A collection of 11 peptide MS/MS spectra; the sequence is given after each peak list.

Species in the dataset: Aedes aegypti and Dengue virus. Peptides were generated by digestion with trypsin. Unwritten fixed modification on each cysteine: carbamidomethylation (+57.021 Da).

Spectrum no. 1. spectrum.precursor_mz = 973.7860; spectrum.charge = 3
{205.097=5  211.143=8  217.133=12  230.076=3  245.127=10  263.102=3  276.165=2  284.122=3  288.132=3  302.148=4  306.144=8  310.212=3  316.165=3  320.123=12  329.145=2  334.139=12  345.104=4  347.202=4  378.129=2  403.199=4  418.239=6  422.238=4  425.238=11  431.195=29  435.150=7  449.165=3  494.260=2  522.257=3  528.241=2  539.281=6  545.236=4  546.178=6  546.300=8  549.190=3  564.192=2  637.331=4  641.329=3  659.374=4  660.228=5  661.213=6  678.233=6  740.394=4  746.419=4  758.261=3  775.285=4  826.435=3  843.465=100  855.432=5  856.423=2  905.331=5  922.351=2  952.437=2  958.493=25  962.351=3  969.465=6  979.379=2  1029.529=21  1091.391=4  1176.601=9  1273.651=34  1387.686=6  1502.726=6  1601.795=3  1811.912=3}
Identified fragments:
m/z 276.17: y2 +TR
m/z 347.20: y3 +A
m/z 418.24: y4 +A
m/z 546.30: y5 +Q
m/z 659.37: y6 +I
m/z 746.42: y7 +S
m/z 843.47: y8 +P
m/z 422.24: y8²⁺
m/z 958.49: y9 +D
m/z 1029.53: y10 +A
m/z 1176.60: y11 +F
m/z 1273.65: y12 +P
m/z 637.33: y12²⁺
m/z 1387.69: y13 +N
m/z 1502.73: y14 +D
m/z 1601.80: y15 +V
m/z 1811.91: y17 +PI
m/z 334.14: b3 +[Acetyl]-SGF
m/z 449.17: b4 +D
m/z 564.19: b5 +D
m/z 678.23: b6 +N
m/z 775.29: b7 +P
m/z 922.35: b8 +F
m/z 979.38: b9 +G
m/z 826.44: y8-NH3
m/z 546.18: b5-H2O
m/z 660.23: b6-H2O
m/z 661.21: b6-NH3
m/z 758.26: b7-NH3
m/z 905.33: b8-NH3
m/z 962.35: b9-NH3
m/z 1091.39: b10-NH3
m/z 306.14: a3
m/z 205.10: internal GF
m/z 211.14: internal PI
m/z 217.13: internal PF-CO
m/z 230.08: internal DN
m/z 245.13: internal PF
m/z 263.10: internal FD
m/z 284.12: internal GEP
m/z 302.15: internal PFG
m/z 310.21: internal PIV
m/z 316.17: internal PFA
m/z 320.12: internal GFD
m/z 329.15: internal VDN
m/z 345.10: internal DDN
m/z 378.13: internal FDD
m/z 425.24: internal PIVD
m/z 435.15: internal GFDD
m/z 528.24: internal PFGEP
m/z 539.28: internal PIVDN
m/z 641.33: internal PFGEPI
Peptide candidates:
1. [Acetyl]-SGFDDNPFGEPIVDNPFADPSIQAATR (very strong)
Modifications: acetylation on the N-terminus
Monoisotopic mass: 2918.3359 Da

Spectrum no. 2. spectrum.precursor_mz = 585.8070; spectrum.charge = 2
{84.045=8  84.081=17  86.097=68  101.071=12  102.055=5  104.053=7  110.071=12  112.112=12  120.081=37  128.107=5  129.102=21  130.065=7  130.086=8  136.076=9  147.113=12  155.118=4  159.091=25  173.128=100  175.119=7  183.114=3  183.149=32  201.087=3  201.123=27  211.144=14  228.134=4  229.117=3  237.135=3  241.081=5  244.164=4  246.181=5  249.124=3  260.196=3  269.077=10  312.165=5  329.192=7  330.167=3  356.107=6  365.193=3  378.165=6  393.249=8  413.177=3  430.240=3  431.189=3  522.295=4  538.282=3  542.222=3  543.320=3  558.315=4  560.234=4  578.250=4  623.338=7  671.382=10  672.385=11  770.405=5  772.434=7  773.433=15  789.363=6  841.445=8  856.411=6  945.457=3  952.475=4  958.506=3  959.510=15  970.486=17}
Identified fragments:
m/z 147.11: y1 +K
m/z 246.18: y2 +V
m/z 393.25: y3 +F
m/z 522.30: y4 +E
m/z 623.34: y5 +T
m/z 770.41: y6 +F
m/z 841.45: y7 +A
m/z 970.49: y8 +E
m/z 201.12: b2 +TV
m/z 330.17: b3 +E
m/z 129.10: y1-H2O
m/z 130.09: y1-NH3
m/z 952.48: y8-H2O
m/z 183.11: b2-H2O
m/z 173.13: a2
m/z 378.17: internal FTE
m/z 84.05: immonium E-H2O
m/z 84.08: immonium K-NH3
m/z 102.06: immonium E
m/z 120.08: immonium F
Peptide candidates:
1. TVEAFTEFVK (very strong)
Modifications: none
Monoisotopic mass: 1169.5968 Da

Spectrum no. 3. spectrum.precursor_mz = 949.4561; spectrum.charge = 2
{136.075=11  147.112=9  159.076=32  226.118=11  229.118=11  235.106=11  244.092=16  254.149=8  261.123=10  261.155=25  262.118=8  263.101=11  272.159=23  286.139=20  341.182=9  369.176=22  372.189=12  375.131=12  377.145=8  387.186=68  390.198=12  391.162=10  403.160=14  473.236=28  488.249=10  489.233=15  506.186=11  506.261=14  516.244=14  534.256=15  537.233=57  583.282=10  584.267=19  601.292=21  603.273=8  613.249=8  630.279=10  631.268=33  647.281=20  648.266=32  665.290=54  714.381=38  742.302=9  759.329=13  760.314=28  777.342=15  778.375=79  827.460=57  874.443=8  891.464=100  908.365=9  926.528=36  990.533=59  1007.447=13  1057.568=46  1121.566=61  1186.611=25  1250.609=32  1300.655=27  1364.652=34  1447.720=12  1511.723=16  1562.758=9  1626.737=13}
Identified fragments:
m/z 147.11: y1 +K
m/z 261.16: y2 +N
m/z 390.20: y3 +E
m/z 537.23: y4 +M[Oxidation]
m/z 665.29: y5 +Q
m/z 778.38: y6 +L
m/z 891.46: y7 +L
m/z 990.53: y8 +V
m/z 1121.57: y9 +M
m/z 1250.61: y10 +E
m/z 1364.65: y11 +N
m/z 1511.72: y12 +F
m/z 1626.74: y13 +D
m/z 159.08: b2 +TG
m/z 272.16: b3 +L
m/z 387.19: b4 +D
m/z 534.26: b5 +F
m/z 777.34: b7 +NE
m/z 1007.45: b9 +MV
m/z 372.19: y3-H2O
m/z 473.24: y4-CH4SO
m/z 601.29: y5-CH4SO
m/z 647.28: y5-H2O
m/z 648.27: y5-NH3
m/z 714.38: y6-CH4SO
m/z 827.46: y7-CH4SO
m/z 926.53: y8-CH4SO
m/z 1057.57: y9-CH4SO
m/z 1186.61: y10-CH4SO
m/z 1300.66: y11-CH4SO
m/z 1447.72: y12-CH4SO
m/z 1562.76: y13-CH4SO
m/z 254.15: b3-H2O
m/z 369.18: b4-H2O
m/z 516.24: b5-H2O
m/z 631.27: b6-NH3
m/z 759.33: b7-H2O
m/z 760.31: b7-NH3
m/z 506.26: a5
m/z 229.12: internal LD
m/z 235.11: internal DF-CO
m/z 244.09: internal NE
m/z 262.12: internal FN
m/z 263.10: internal DF
m/z 286.14: internal GLD
m/z 375.13: internal NEM
m/z 377.15: internal DFN
m/z 391.16: internal FNE
m/z 506.19: internal DFNE
Peptide candidates:
1. TGLDFNEMVLLQM[Oxidation]ENK (very strong)
Modifications: oxidation on M13
Monoisotopic mass: 1896.8961 Da

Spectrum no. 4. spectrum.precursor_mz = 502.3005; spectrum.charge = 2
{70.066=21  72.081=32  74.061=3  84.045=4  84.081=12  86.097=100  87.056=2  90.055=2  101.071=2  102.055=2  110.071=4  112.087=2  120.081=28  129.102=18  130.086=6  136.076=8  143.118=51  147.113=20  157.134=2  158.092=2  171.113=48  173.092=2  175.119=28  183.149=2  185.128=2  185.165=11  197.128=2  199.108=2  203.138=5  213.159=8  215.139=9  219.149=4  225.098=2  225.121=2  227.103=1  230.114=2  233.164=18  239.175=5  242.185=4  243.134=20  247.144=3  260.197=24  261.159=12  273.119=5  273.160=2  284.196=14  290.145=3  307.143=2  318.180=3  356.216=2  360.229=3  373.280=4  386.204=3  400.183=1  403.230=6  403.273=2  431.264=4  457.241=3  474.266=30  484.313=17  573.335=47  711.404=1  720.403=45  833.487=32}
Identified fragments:
m/z 175.12: y1 +R
m/z 290.15: y2 +D
m/z 403.23: y3 +L
m/z 474.27: y4 +A
m/z 573.34: y5 +V
m/z 720.40: y6 +F
m/z 833.49: y7 +L
m/z 171.11: b2 +AV
m/z 284.20: b3 +L
m/z 431.26: b4 +F
m/z 158.09: y1-NH3
m/z 273.12: y2-NH3
m/z 386.20: y3-NH3
m/z 457.24: y4-NH3
m/z 143.12: a2
m/z 403.27: a4
m/z 157.13: internal AL-CO
m/z 185.13: internal AL
m/z 185.17: internal VL-CO
m/z 213.16: internal VL
m/z 219.15: internal FV-CO
m/z 233.16: internal LF-CO
m/z 247.14: internal FV
m/z 261.16: internal LF
m/z 318.18: internal FVA
m/z 360.23: internal VLF
m/z 72.08: immonium V
m/z 86.10: immonium L/I
m/z 112.09: immonium R-NH3
m/z 120.08: immonium F
Peptide candidates:
1. AVLFVALDR (very strong)
Modifications: none
Monoisotopic mass: 1002.5862 Da

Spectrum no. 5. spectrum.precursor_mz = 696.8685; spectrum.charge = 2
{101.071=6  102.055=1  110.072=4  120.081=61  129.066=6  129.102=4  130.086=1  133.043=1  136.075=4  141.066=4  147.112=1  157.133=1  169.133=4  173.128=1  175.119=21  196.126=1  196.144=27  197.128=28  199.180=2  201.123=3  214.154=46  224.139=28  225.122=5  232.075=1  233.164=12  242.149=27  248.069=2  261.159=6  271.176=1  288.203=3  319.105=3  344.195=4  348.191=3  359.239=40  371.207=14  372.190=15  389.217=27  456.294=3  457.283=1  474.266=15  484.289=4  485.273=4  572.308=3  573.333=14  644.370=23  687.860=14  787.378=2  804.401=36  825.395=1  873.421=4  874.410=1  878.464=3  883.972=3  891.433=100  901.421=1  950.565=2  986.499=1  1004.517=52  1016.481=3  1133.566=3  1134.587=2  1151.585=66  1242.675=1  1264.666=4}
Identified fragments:
m/z 175.12: y1 +R
m/z 288.20: y2 +I
m/z 359.24: y3 +A
m/z 474.27: y4 +D
m/z 573.33: y5 +V
m/z 644.37: y6 +A
m/z 804.40: y7 +C
m/z 891.43: y8 +S
m/z 1004.52: y9 +L
m/z 1151.59: y10 +F
m/z 1264.67: y11 +L
m/z 242.15: b2 +QL
m/z 389.22: b3 +F
m/z 271.18: y2-NH3
m/z 787.38: y7-NH3
m/z 873.42: y8-H2O
m/z 874.41: y8-NH3
m/z 986.50: y9-H2O
m/z 1133.57: y10-H2O
m/z 224.14: b2-H2O
m/z 225.12: b2-NH3
m/z 371.21: b3-H2O
m/z 372.19: b3-NH3
m/z 484.29: b4-H2O
m/z 485.27: b4-NH3
m/z 572.31: b5-NH3
m/z 1016.48: b9-H2O
m/z 101.07: a1
m/z 214.15: a2
m/z 687.86: p-H2O²⁺
m/z 173.13: internal LS-CO
m/z 201.12: internal LS
m/z 232.08: internal CA
m/z 233.16: internal LF-CO
m/z 248.07: internal SC
m/z 261.16: internal LF
m/z 319.11: internal SCA
m/z 348.19: internal FLS
m/z 120.08: immonium F
m/z 133.04: immonium C(cam)
Peptide candidates:
1. QLFLSCAVDAIR (very strong)
Modifications: only the fixed ones
Monoisotopic mass: 1391.7231 Da

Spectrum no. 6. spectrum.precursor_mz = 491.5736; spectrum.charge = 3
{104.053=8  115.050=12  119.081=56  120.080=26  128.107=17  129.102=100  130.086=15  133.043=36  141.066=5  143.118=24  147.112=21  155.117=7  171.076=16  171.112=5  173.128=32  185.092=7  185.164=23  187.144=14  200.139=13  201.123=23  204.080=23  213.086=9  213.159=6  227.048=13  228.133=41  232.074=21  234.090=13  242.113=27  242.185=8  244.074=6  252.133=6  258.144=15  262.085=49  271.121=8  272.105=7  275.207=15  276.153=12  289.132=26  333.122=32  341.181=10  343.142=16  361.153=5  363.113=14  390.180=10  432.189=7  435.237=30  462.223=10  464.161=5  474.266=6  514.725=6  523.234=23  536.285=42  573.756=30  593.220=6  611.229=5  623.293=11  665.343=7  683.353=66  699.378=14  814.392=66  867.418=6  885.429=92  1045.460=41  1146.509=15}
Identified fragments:
m/z 147.11: y1 +K
m/z 275.21: y2 +K
m/z 435.24: y3 +C
m/z 536.29: y4 +T
m/z 683.35: y5 +F
m/z 814.39: y6 +M
m/z 885.43: y7 +A
m/z 1045.46: y8 +C
m/z 523.23: y8²⁺
m/z 1146.51: y9 +T
m/z 573.76: y9²⁺
m/z 623.29: y10²⁺ +V
m/z 115.05: b2 +GG
m/z 228.13: b3 +I
m/z 129.10: y1-H2O
m/z 130.09: y1-NH3
m/z 665.34: y5-H2O
m/z 867.42: y7-H2O
m/z 514.73: y8-NH3²⁺
m/z 200.14: a3
m/z 143.12: internal GI-CO
m/z 171.11: internal GI
m/z 173.13: internal VT-CO
m/z 185.16: internal IV-CO
m/z 201.12: internal VT
m/z 204.08: internal CA-CO
m/z 213.16: internal IV
m/z 232.07: internal CA
m/z 234.09: internal TC-CO
m/z 244.07: internal TC-H2O
m/z 262.09: internal TC
m/z 289.13: internal CK
m/z 333.12: internal TCA
m/z 343.14: internal VTC-H2O
m/z 361.15: internal VTC
m/z 363.11: internal CAM
m/z 390.18: internal TCK
m/z 432.19: internal VTCA
m/z 464.16: internal TCAM
m/z 104.05: immonium M
m/z 120.08: immonium F
m/z 133.04: immonium C(cam)
Peptide candidates:
1. GGIVTCAMFTCKK (very strong)
Modifications: only the fixed ones
Monoisotopic mass: 1471.6986 Da

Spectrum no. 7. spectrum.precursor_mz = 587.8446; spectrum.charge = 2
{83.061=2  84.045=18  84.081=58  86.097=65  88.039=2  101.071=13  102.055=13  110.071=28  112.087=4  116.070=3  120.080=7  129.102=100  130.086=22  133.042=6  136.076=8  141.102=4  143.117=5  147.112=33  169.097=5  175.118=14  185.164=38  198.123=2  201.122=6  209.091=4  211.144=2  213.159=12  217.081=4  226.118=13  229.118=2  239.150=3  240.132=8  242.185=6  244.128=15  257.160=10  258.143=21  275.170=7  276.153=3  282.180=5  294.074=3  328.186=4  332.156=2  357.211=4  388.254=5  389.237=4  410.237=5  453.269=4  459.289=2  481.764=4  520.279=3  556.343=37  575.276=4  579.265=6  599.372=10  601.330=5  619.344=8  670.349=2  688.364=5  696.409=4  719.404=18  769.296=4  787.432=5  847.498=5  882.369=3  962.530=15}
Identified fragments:
m/z 147.11: y1 +K
m/z 275.17: y2 +Q
m/z 388.25: y3 +I
m/z 459.29: y4 +A
m/z 556.34: y5 +P
m/z 719.40: y6 +Y
m/z 847.50: y7 +K
m/z 962.53: y8 +D
m/z 481.76: y8²⁺
m/z 213.16: b2 +VL
m/z 328.19: b3 +D
m/z 619.34: b5 +KY
m/z 787.43: b7 +PA
m/z 129.10: y1-H2O
m/z 130.09: y1-NH3
m/z 257.16: y2-H2O
m/z 258.14: y2-NH3
m/z 601.33: b5-H2O
m/z 185.16: a2
m/z 141.10: internal PA-CO
m/z 169.10: internal PA
m/z 201.12: internal LD-CO
m/z 229.12: internal LD
m/z 244.13: internal DK
m/z 282.18: internal PAI
m/z 332.16: internal YPA
m/z 357.21: internal LDK
m/z 410.24: internal PAIQ
m/z 84.05: immonium Q-NH3
m/z 84.08: immonium K-NH3
m/z 86.10: immonium L/I
m/z 88.04: immonium D
m/z 101.07: immonium Q
m/z 136.08: immonium Y
Peptide candidates:
1. VLDKYPAIQK (very strong)
Modifications: none
Monoisotopic mass: 1173.6758 Da

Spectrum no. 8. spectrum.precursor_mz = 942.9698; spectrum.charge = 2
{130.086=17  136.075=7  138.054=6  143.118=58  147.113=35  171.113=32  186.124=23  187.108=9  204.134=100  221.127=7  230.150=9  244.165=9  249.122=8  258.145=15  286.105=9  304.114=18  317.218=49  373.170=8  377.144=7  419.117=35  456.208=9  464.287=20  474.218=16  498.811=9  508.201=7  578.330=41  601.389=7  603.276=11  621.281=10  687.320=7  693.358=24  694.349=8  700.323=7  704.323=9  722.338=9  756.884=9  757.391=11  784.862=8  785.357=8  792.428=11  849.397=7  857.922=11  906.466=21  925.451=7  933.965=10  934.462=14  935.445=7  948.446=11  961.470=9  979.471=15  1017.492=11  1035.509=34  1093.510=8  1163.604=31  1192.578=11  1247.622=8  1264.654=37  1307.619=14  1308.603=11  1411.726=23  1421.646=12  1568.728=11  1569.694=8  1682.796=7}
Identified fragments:
m/z 147.11: y1 +K
m/z 204.13: y2 +G
m/z 317.22: y3 +L
m/z 464.29: y4 +F
m/z 578.33: y5 +N
m/z 693.36: y6 +D
m/z 792.43: y7 +V
m/z 906.47: y8 +N
m/z 1035.51: y9 +E
m/z 1163.60: y10 +K
m/z 1264.65: y11 +T
m/z 1411.73: y12 +F
m/z 756.88: y13²⁺ +T
m/z 857.92: y15²⁺ +SD
m/z 171.11: b2 +GI
m/z 258.15: b3 +S
m/z 373.17: b4 +D
m/z 474.22: b5 +T
m/z 621.28: b6 +F
m/z 722.34: b7 +T
m/z 979.47: b9 +KE
m/z 1093.51: b10 +N
m/z 1192.58: b11 +V
m/z 1307.62: b12 +D
m/z 1421.65: b13 +N
m/z 1568.73: b14 +F
m/z 784.86: b14²⁺
m/z 130.09: y1-NH3
m/z 186.12: y2-H2O
m/z 187.11: y2-NH3
m/z 1017.49: y9-H2O
m/z 1247.62: y11-NH3
m/z 849.40: y15-NH3²⁺
m/z 456.21: b5-H2O
m/z 603.28: b6-H2O
m/z 704.32: b7-H2O
m/z 961.47: b9-H2O
m/z 143.12: a2
m/z 230.15: a3
m/z 933.97: p-H2O²⁺
m/z 934.46: p-NH3²⁺
m/z 221.13: internal TF-CO
m/z 249.12: internal TF
m/z 286.11: internal SDT-H2O
m/z 304.11: internal SDT
m/z 377.14: internal DNF
m/z 757.39: y13²⁺ isotope
m/z 785.36: b14²⁺ isotope
Peptide candidates:
1. GISDTFTKENVDNFLGK (very strong)
Modifications: none
Monoisotopic mass: 1883.9265 Da

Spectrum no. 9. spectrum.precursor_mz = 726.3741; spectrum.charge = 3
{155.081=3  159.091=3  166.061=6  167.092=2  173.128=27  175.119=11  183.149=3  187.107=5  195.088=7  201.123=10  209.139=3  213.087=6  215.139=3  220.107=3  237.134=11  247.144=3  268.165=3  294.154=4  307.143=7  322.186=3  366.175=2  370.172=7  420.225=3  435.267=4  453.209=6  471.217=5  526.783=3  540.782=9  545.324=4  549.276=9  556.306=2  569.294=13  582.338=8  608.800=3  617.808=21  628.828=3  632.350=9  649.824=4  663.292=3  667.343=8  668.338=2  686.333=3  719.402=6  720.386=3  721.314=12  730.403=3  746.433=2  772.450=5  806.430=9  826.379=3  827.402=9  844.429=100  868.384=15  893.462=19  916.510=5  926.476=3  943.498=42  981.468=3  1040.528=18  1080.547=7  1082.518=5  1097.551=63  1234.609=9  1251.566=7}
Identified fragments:
m/z 175.12: y1 +R
m/z 322.19: y2 +F
m/z 435.27: y3 +L
m/z 582.34: y4 +F
m/z 719.40: y5 +H
m/z 806.43: y6 +S
m/z 893.46: y7 +S
m/z 1040.53: y8 +F
m/z 1097.55: y9 +G
m/z 549.28: y9²⁺
m/z 1234.61: y10 +H
m/z 617.81: y10²⁺
m/z 667.34: y11²⁺ +V
m/z 545.32: b4
m/z 632.35: b5 +S
m/z 844.43: b7 +PD
m/z 943.50: b8 +V
m/z 1080.55: b9 +H
m/z 540.78: b9²⁺
m/z 569.29: b10²⁺ +G
m/z 608.80: y10-H2O²⁺
m/z 827.40: b7-NH3
m/z 926.48: b8-NH3
m/z 167.09: internal HG-CO
m/z 173.13: internal LS-CO
m/z 195.09: internal HG
m/z 201.12: internal LS
m/z 209.14: internal VH-CO
m/z 213.09: internal PD
m/z 237.13: internal VH
m/z 294.15: internal VHG
Peptide candidates:
1. RFQLSPDVHGFSSHFLFR (very strong)
Modifications: none
Monoisotopic mass: 2176.0966 Da

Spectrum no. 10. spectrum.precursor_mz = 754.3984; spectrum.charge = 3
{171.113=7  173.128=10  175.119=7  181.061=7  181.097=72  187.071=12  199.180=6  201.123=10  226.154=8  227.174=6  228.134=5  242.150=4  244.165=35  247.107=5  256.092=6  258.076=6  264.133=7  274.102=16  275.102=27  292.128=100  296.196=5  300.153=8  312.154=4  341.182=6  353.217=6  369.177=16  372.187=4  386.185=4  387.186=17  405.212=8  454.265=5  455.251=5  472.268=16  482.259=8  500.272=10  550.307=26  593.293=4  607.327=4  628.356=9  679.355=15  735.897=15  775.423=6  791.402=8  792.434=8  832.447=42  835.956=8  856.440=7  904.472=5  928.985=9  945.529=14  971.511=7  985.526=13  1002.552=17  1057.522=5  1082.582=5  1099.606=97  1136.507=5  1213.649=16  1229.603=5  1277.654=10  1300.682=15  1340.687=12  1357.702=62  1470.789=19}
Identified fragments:
m/z 244.17: y2 +PK
m/z 628.36: y5 +RPM
m/z 775.42: y6 +F
m/z 832.45: y7 +G
m/z 945.53: y8 +L
m/z 1002.55: y9 +G
m/z 1099.61: y10 +P
m/z 550.31: y10²⁺
m/z 1213.65: y11 +N
m/z 607.33: y11²⁺
m/z 1300.68: y12 +S
m/z 1357.70: y13 +G
m/z 679.36: y13²⁺
m/z 1470.79: y14 +I
m/z 735.90: y14²⁺
m/z 792.43: y15²⁺ +L
m/z 835.96: y16²⁺ +S
m/z 928.99: y18²⁺ +GE
m/z 985.53: y19²⁺ +L
m/z 292.13: b2 +YQ
m/z 405.21: b3 +L
m/z 904.47: b8
m/z 226.15: y2-H2O
m/z 1082.58: y10-NH3
m/z 1340.69: y13-NH3
m/z 275.10: b2-NH3
m/z 264.13: a2
m/z 171.11: internal LG
m/z 173.13: internal SL-CO
m/z 187.07: internal GE
m/z 199.18: internal LI-CO
m/z 201.12: internal SL
m/z 227.17: internal LI
m/z 228.13: internal GLG
m/z 242.15: internal QL
m/z 256.09: internal GES-H2O
m/z 274.10: internal GES
m/z 300.15: internal LGE
m/z 372.19: internal IGSN
m/z 387.19: internal LGES
Peptide candidates:
1. YQLGESLIGSNPGLGFRPMPK (very strong)
Modifications: none
Monoisotopic mass: 2260.1674 Da

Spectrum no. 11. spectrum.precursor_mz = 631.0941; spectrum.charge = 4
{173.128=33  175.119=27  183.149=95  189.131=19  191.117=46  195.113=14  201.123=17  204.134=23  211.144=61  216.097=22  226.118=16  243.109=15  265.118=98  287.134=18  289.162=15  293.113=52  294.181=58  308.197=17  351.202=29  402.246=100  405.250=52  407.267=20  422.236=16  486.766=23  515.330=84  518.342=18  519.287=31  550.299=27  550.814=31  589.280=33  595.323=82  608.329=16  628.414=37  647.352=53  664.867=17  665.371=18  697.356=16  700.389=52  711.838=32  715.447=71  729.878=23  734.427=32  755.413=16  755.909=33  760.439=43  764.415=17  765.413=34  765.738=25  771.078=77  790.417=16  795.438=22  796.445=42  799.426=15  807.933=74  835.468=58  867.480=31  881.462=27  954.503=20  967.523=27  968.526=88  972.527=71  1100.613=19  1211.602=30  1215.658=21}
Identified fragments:
m/z 294.18: y2 +FK
m/z 407.27: y3 +L
m/z 204.13: y3²⁺
m/z 734.43: y6 +AQQ
m/z 835.47: y7 +T
m/z 972.53: y8 +H
m/z 486.77: y8²⁺
m/z 1100.61: y9 +K
m/z 550.81: y9²⁺
m/z 1215.66: y10 +D
m/z 608.33: y10²⁺
m/z 664.87: y11²⁺ +L
m/z 700.39: y12²⁺ +A
m/z 764.42: y13²⁺ +Q
m/z 807.93: y14²⁺ +S
m/z 881.46: y15²⁺ +F
m/z 771.08: y20³⁺
m/z 211.14: b2 +IP
m/z 308.20: b3 +P
m/z 405.25: b4 +P
m/z 518.34: b5 +I
m/z 760.44: b7 +NQ
m/z 954.50: y8-H2O
m/z 755.41: y13-H2O²⁺
m/z 755.91: y13-NH3²⁺
m/z 799.43: y14-NH3²⁺
m/z 183.15: a2
m/z 195.11: internal PP
m/z 216.10: internal SQ
m/z 243.11: internal NQ
m/z 287.13: internal SQA
m/z 550.30: internal PPINQ
m/z 647.35: internal PPPINQ
m/z 665.37: y11²⁺ isotope
Peptide candidates:
1. IPPPINQFSQALDKHTAQQLFK (very strong)
Modifications: none
Monoisotopic mass: 2520.3489 Da